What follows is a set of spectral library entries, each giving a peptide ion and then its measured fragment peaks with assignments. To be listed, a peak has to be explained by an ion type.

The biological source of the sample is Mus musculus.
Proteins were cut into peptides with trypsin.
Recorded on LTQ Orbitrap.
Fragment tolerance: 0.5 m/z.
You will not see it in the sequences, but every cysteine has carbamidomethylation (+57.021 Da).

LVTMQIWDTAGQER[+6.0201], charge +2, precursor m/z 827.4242
495.20 [401] = y4
556.31 [62] = b5-NH3
668.41 [224] = b6-H2O
782.40 [148] = y7
783.25 [54] = y7 13C
818.32 [126] = p-H2O++
872.45 [153] = b7
968.39 [999] = y8
1081.52 [268] = y9
1082.47 [74] = y9 13C
1441.72 [189] = y12
Probability: 99%